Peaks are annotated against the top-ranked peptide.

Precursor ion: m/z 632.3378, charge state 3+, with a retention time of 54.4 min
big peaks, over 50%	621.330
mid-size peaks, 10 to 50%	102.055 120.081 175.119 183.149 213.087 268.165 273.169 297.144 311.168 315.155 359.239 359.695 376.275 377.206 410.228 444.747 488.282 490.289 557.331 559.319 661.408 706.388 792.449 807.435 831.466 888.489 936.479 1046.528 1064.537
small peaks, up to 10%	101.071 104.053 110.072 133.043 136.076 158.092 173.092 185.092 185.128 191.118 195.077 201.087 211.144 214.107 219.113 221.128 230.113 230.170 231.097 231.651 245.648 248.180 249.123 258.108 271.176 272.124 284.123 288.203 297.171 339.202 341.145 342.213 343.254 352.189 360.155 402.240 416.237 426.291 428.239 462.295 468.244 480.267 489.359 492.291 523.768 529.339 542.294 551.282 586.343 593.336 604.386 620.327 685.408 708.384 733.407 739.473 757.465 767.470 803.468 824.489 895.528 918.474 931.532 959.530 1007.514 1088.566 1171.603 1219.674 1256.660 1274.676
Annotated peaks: 175.119 y1 | 288.203 y2 | 359.239 y3 | 488.282 y4 | 559.319 y5 | 706.388 y6 | 807.435 y7 | 936.479 y8 | 1007.514 y9 | 1064.537 y10 | 1274.676 y12 | 377.206 b1 | 490.289 b2 | 621.330 b3 | 831.466 b5 | 888.489 b6 | 959.530 b7 | 1088.566 b8 | 158.092 y1-NH3 | 271.176 y2-NH3 | 342.213 y3-NH3 | 542.294 y5-NH3 | 918.474 y8-H2O | 1046.528 y10-H2O | 523.768 y10-H2O++ | 1256.660 y12-H2O | 426.291 b2-CH4SO | 557.331 b3-CH4SO | 767.470 b5-CH4SO | 824.489 b6-CH4SO | 895.528 b7-CH4SO | 1171.603 b9-H2O | 462.295 a2 | 593.336 a3 | 803.468 a5 | 931.532 a7 | 173.092 int. AE-CO | 183.149 int. PI-CO | 185.128 int. AL | 191.118 int. FA-CO | 201.087 int. AE | 211.144 int. PI | 213.087 int. ET-H2O | 219.113 int. FA | 221.128 int. TF-CO | 231.097 int. ET | 249.123 int. TF | 258.108 int. GAE | 268.165 int. PIG | 272.124 int. AEA | 339.202 int. PIGA | 468.244 int. PIGAE | 102.055 imm(E) | 104.053 imm(M) | 120.081 imm(F) | 230.170 intact tag
Best candidate: [TMT6plex]-M[Oxidation]LMPIGAETFAEALR (confidence 99%)
Modified residues: a TMT 6/10/11-plex tag on the N-terminus and oxidation on M1
Elemental formula: C81[13C]4H140N19[15N]O24S2
Calculated monoisotopic mass: 1893.9895 Da
Precursor mass error: +1.1 ppm
Bonds covered: 13 of 14
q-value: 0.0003
Protein: Enolase (eno, A0A6P1ZJP1)
Protein positions: 166-180
Measured neutral mass: 1893.992 Da
Termini: one end was not made by the enzyme

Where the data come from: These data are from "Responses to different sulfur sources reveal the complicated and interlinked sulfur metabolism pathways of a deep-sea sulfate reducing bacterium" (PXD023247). The sample is from Oceanidesulfovibrio marinus. Enzyme: trypsin. Precursors were fragmented using HCD; instrument: Q Exactive Plus.